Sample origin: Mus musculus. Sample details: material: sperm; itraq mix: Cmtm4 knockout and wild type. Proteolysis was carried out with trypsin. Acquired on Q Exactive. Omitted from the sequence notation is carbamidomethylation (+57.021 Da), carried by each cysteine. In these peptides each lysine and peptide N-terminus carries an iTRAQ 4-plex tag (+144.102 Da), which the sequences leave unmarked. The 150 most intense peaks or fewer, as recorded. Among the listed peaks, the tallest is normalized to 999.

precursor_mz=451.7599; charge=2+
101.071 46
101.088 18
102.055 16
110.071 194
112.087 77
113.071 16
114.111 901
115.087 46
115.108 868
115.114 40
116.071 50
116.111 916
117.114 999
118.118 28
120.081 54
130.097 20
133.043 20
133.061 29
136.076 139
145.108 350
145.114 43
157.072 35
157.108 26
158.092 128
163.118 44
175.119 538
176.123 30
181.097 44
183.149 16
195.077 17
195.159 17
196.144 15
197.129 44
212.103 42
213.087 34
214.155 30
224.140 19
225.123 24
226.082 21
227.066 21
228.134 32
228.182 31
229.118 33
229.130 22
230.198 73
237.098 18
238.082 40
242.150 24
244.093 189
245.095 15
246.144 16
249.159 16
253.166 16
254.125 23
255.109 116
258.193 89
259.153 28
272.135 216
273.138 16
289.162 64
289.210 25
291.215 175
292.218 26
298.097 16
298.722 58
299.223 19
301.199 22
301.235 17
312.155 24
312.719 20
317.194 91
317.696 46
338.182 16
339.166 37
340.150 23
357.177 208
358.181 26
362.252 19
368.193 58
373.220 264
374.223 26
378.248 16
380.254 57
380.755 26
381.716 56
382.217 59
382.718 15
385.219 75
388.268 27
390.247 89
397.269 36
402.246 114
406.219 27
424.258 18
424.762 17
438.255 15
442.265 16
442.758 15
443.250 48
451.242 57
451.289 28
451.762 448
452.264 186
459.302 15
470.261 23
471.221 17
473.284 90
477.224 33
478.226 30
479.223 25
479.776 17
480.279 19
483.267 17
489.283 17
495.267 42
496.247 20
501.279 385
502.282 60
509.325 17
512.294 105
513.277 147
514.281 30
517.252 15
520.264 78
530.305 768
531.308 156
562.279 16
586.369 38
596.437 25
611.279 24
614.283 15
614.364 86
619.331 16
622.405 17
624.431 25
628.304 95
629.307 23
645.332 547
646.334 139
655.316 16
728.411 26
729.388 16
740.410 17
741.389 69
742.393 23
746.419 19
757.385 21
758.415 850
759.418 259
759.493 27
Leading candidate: LDGALNR
Posterior probability: 50%
Close rivals: LDGAINR (confidence 50%)
Neutral mass: 901.505 Da
Peak annotations for the leading candidate: tag reporter = 117.114 | tag reporter = 116.111 | tag reporter = 114.111 | tag reporter = 115.108 | y5 = 530.305 | y6 = 645.332 | y1 = 175.119 | p(2+) = 451.762 | b4 = 501.279 | whole tag = 145.108 | b2 = 373.220 | y2-NH3 = 272.135 | internal-DGAL = 357.177 | internal-DGA = 244.093 | p(2+) iso1 = 452.264 | y5 iso1 = 531.308 | y5-NH3 = 513.277 | y6 iso1 = 646.334 | y1-NH3 = 158.092 | y3 = 402.246 | y6-NH3 = 628.304 | y4 = 473.284 | b1 = 258.193 | b5 = 614.364 | immonium R-NH3 = 112.087 | y3-NH3 = 385.219 | a1 = 230.198 | y2 = 289.162 | b4 iso1 = 502.282 | p-NH3(2+) = 443.250 | tag reporter = 115.114 | a5 = 586.369 | internal-LN = 228.134 | y5-NH3 iso1 = 514.281 | y1 iso1 = 176.123 | tag reporter iso1 = 118.118 | b6 = 728.411 | internal-DGAL iso1 = 358.181 | b2 iso1 = 374.223 | y1-H2O = 157.108 | internal-GAL = 242.150 | y6-NH3 iso1 = 629.307 | b4-H2O = 483.267 | y2-NH3 iso1 = 273.138 | internal-DGA iso1 = 245.095 | p-H2O(2+) = 442.758